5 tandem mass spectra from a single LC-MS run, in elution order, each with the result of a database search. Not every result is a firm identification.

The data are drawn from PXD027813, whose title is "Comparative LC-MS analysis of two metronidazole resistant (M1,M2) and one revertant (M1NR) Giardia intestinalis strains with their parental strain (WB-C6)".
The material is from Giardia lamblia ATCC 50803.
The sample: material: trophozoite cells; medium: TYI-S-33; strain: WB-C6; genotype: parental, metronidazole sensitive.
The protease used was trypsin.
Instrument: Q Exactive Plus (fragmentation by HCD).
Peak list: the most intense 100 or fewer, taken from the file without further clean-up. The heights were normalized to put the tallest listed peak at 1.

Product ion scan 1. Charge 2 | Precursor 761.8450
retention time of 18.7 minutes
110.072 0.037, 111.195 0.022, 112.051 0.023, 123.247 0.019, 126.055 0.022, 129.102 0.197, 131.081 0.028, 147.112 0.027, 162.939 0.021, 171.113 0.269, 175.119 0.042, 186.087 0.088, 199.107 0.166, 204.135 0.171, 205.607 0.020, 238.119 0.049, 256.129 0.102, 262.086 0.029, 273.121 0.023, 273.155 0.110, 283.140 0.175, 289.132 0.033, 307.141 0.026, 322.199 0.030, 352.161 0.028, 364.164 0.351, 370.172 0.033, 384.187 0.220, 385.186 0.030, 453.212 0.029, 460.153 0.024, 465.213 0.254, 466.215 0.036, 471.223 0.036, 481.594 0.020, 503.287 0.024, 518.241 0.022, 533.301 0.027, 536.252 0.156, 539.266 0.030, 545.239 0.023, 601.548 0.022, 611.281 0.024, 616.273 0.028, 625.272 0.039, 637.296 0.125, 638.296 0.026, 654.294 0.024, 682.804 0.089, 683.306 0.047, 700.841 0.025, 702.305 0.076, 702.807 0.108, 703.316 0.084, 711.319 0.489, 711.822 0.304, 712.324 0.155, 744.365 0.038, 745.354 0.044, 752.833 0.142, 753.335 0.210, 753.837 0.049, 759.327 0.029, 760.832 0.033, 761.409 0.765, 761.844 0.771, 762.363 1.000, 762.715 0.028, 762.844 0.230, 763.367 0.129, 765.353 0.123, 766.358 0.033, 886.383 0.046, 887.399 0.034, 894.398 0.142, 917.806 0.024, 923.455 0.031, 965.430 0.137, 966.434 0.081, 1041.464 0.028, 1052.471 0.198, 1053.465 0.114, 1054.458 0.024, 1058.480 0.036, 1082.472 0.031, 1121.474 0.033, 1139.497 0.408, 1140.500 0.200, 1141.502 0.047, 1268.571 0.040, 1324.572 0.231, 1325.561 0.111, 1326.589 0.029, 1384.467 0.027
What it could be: unknown

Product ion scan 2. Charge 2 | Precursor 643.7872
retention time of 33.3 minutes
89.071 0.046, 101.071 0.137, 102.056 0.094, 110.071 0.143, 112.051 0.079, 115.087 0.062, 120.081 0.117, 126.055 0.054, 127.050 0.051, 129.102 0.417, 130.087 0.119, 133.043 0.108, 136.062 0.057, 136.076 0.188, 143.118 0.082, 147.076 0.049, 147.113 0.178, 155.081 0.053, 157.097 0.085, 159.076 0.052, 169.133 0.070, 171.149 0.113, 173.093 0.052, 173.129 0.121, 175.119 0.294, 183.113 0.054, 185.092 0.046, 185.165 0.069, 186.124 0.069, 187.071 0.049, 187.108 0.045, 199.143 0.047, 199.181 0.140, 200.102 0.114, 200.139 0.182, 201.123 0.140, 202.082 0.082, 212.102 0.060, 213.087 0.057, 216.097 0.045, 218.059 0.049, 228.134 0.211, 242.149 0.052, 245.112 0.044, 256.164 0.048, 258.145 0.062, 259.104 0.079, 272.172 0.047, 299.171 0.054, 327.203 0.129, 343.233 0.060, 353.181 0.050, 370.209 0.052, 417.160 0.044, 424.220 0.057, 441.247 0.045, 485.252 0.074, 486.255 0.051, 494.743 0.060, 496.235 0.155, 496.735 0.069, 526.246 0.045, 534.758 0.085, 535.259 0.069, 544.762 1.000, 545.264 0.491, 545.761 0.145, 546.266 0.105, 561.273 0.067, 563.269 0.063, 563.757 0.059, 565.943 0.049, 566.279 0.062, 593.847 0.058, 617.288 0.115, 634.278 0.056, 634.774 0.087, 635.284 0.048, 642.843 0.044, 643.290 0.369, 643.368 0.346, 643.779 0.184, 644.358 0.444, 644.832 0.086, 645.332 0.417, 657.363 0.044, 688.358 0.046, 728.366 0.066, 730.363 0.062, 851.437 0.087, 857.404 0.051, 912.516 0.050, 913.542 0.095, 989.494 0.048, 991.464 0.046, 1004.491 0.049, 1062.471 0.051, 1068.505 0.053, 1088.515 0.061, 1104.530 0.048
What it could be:
1) C(cam)GPNEKDYFR as its M+1 isotope	0.75
Fragment matches:
imm. E: 102.056
imm. F: 120.081
a1+: 133.043
imm. Y: 136.076
y1+: 175.119
b2+: 218.059
y3+: 485.252
y8-NH3++: 526.246
y8++: 534.758
y8++ isotope: 535.259
y9++: 563.269
parent-H2O++: 634.278
parent-NH3++: 634.774
y5+: 728.366
y6+: 857.404
y8+: 1068.505

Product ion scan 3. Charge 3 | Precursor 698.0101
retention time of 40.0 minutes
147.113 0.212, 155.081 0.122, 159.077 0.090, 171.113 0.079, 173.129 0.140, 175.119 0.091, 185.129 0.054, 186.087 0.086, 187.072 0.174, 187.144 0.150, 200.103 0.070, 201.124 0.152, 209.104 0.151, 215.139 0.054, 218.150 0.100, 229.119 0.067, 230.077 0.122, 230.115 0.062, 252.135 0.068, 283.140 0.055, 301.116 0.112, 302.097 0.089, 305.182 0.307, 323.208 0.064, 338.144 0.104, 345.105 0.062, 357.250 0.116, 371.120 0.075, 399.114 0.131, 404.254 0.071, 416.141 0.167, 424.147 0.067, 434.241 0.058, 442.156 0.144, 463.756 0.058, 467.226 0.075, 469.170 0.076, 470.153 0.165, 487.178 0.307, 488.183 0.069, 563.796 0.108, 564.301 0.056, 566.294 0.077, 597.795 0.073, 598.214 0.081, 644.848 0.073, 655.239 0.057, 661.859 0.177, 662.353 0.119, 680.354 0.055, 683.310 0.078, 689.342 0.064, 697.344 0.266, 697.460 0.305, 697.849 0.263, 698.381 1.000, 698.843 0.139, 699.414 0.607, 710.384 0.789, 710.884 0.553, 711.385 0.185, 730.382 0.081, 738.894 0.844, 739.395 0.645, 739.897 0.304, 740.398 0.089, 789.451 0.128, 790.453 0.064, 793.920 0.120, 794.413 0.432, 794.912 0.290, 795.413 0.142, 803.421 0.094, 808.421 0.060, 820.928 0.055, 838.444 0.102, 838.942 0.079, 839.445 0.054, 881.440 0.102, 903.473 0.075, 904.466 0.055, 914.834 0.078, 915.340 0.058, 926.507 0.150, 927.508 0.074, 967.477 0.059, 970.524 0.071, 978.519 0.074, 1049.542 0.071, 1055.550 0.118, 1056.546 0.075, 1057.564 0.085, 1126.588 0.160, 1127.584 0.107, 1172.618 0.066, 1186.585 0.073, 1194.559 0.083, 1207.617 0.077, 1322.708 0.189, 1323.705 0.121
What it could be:
1) ADDNAQGPPVAEHNASLVSAK as its M+1 isotope	0.99
Formula: C87H139N27O33
Intensity explained: 62%
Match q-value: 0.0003
Fragment matches:
y1+: 147.113
int GP: 155.081
a2+: 159.077
int VA: 171.113
int NA: 186.087
b2+: 187.072
int AQ: 200.103
y2-NH3+: 201.124
y2+: 218.150
int DN: 230.077
int GPP: 252.135
int QGP: 283.140
int DNA: 301.116
b3+: 302.097
y3+: 305.182
int AEH: 338.144
int DDN: 345.105
b4-NH3+: 399.114
y4+: 404.254
b4+: 416.141
y9++: 463.756
b5-H2O+: 469.170
b5-NH3+: 470.153
b5+: 487.178
b5+ isotope: 488.183
y11++: 563.796
y11++ isotope: 564.301
b6-NH3+: 598.214
b7-NH3+: 655.239
y13++: 661.859
y14++: 710.384
y14++ isotope: 710.884
y14++ 2nd isotope: 711.385
y15-NH3++: 730.382
y15++: 738.894
y15++ isotope: 739.395
y15++ 2nd isotope: 739.897
y15++ 3rd isotope: 740.398
y8+: 789.451
y8+ isotope: 790.453
y16-H2O++: 793.920
y16-NH3++: 794.413
y16-NH3++ isotope: 794.912
y16-NH3++ 2nd isotope: 795.413
y17++: 838.444
y17++ isotope: 838.942
y17++ 2nd isotope: 839.445
y9+: 926.507
y9+ isotope: 927.508
y10+: 1055.550
y10+ isotope: 1056.546
y11+: 1126.588
y11+ isotope: 1127.584
y13+: 1322.708
y13+ isotope: 1323.705

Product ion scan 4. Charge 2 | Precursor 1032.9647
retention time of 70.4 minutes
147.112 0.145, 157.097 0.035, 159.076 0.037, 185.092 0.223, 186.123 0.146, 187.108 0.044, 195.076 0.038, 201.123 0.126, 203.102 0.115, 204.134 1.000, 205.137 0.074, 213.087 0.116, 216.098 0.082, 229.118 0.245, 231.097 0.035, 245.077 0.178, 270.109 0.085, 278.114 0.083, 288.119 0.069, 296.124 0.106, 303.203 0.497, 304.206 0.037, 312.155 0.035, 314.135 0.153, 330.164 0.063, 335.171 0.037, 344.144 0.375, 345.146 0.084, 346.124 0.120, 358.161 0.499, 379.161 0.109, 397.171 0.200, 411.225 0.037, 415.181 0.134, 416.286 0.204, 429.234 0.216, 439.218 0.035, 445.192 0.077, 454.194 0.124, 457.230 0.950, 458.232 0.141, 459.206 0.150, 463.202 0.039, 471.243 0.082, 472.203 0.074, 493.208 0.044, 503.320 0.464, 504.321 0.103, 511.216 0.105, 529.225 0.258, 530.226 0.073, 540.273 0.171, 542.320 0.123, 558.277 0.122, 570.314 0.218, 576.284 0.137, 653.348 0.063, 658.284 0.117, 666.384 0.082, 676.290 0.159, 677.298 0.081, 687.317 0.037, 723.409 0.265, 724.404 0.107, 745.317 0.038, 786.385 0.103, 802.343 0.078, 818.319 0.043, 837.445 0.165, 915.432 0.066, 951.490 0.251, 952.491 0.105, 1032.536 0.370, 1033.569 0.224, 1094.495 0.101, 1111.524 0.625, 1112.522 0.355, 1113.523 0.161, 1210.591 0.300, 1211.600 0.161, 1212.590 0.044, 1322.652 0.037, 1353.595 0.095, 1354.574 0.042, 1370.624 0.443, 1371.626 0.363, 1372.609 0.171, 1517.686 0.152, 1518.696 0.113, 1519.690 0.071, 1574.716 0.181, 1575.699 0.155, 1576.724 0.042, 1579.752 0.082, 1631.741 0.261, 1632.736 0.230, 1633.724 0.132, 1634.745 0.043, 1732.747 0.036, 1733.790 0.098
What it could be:
1) ETTTGGFC(cam)VC(cam)NNGYSLVGK as its M+1 isotope	0.99
Formula: C86H134N24O31S2
Intensity explained: 54%
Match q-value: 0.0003
Fragment matches:
y1+: 147.112
int VG: 157.097
int TG: 159.076
y2-H2O+: 186.123
y2-NH3+: 187.108
int SL: 201.123
a2+: 203.102
y2+: 204.134
y2+ isotope: 205.137
b2-H2O+: 213.087
int TGG: 216.098
b2+: 231.097
y3+: 303.203
y3+ isotope: 304.206
b3-H2O+: 314.135
b4-H2O+: 415.181
y4+: 416.286
b5-H2O+: 472.203
y5+: 503.320
y5+ isotope: 504.321
b6-H2O+: 529.225
b6-H2O+ isotope: 530.226
y6+: 666.384
b7-H2O+: 676.290
b7-H2O+ isotope: 677.298
y7+: 723.409
y8+: 837.445
y9+: 951.490
y9+ isotope: 952.491
y10-NH3+: 1094.495
y10+: 1111.524
y10+ isotope: 1112.522
y10+ 2nd isotope: 1113.523
y11+: 1210.591
y11+ isotope: 1211.600
y12-NH3+: 1353.595
y12+: 1370.624
y12+ isotope: 1371.626
y13+: 1517.686
y13+ isotope: 1518.696
y13+ 2nd isotope: 1519.690
y14+: 1574.716
y15+: 1631.741
y15+ isotope: 1632.736

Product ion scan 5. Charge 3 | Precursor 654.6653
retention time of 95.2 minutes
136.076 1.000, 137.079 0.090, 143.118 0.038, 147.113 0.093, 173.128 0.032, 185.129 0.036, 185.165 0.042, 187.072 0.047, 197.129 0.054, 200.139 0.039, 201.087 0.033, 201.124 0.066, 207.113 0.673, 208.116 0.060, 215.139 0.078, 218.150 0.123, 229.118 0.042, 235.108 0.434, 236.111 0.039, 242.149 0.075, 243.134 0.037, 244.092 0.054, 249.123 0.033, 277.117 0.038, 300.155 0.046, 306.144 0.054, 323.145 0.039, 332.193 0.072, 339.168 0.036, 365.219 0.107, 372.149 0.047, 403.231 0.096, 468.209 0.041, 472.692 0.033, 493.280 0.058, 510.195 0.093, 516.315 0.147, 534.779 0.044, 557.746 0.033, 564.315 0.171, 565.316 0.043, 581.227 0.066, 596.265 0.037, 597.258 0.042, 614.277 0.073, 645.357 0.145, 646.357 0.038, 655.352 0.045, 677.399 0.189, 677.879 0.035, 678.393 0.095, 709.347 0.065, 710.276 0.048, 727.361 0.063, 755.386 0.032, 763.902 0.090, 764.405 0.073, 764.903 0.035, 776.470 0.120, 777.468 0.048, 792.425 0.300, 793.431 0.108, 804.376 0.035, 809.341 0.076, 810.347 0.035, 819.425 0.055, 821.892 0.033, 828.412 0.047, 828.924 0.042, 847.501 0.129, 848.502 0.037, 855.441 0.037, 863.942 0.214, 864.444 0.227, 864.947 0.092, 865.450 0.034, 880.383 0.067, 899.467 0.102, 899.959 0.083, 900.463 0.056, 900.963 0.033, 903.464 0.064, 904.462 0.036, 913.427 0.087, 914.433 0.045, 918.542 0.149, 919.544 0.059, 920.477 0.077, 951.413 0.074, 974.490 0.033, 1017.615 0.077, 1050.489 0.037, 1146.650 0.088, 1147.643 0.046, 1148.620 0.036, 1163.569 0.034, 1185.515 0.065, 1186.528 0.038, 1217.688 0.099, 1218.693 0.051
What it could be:
1) YAAEN(deam)GHAEVAAVLAQFAK as its M+1 isotope	0.90
Formula: C88H133N23O28
Intensity explained: 62%
Fragment matches:
imm. Y: 136.076
imm. Y isotope: 137.079
y1+: 147.113
int LA: 185.129
y2-H2O+: 200.139
int AE: 201.087
y2-NH3+: 201.124
a2+: 207.113
a2+ isotope: 208.116
y2+: 218.150
int EV: 229.118
b2+: 235.108
b2+ isotope: 236.111
int VAA: 242.149
int AEV: 300.155
b3+: 306.144
y3+: 365.219
b9++: 472.692
y4+: 493.280
b11++: 557.746
y5+: 564.315
y5+ isotope: 565.316
y6+: 677.399
y13++: 677.879
y15-NH3++: 755.386
y15++: 763.902
y15++ isotope: 764.405
y15++ 2nd isotope: 764.903
y7+: 776.470
y7+ isotope: 777.468
y16-H2O++: 819.425
y8+: 847.501
y8+ isotope: 848.502
y17++: 863.942
y17++ isotope: 864.444
y17++ 2nd isotope: 864.947
y17++ 3rd isotope: 865.450
y18++: 899.467
y9+: 918.542
y9+ isotope: 919.544
y10+: 1017.615
y11+: 1146.650
b12+: 1185.515
b12+ isotope: 1186.528
y12+: 1217.688
y12+ isotope: 1218.693